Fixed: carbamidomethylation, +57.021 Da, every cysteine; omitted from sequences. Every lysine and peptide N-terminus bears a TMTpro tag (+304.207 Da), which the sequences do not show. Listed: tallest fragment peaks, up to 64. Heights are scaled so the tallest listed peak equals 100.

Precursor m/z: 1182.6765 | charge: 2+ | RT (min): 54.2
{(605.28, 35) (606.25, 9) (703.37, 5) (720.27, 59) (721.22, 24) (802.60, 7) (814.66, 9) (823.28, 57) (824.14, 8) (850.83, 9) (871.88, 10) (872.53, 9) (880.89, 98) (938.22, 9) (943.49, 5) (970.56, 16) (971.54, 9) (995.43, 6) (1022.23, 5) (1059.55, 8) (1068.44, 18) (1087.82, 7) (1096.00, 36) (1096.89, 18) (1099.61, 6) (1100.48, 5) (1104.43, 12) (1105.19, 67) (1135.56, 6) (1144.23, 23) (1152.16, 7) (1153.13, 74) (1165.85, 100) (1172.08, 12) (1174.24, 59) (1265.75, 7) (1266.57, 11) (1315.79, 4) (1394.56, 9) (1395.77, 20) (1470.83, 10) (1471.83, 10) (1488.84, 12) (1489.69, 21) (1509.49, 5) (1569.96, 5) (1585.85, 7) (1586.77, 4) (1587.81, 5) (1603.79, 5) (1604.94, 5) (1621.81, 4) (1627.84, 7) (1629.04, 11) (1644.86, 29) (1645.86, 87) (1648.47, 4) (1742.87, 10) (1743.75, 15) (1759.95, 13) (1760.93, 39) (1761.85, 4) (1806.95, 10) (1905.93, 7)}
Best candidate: ANDDLKENIAIVERR
P(correct): 99%
Elemental formula: C89[13C]14H176N26[15N]4O32
Error: -1.4 ppm
Matched intensity: 34%
Observed mass: 2363.338 Da
Order taken from the database: A1-N2, L5-K6, N8-I9, A10-R15
Matched peaks: 605.28 b3, 606.25 b3 iso1, 703.37 b4-NH3, 720.27 b4, 721.22 b4 iso1, 823.28 y11^2+, 880.89 y12^2+, 938.22 y13^2+, 970.56 y8, 971.54 y8 iso1, 1099.61 y9, 1100.48 y9 iso1, 1265.75 b6, 1603.79 b9-H2O, 1604.94 b9-NH3, 1621.81 b9, 1627.84 y11-NH3, 1644.86 y11, 1742.87 y12-NH3, 1759.95 y12

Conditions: Source species: Homo sapiens. The enzyme used for digestion was trypsin. Fragmentation was carried out by CID, with Orbitrap Fusion Lumos as the instrument. Fragment m/z values are accurate only to about 0.5.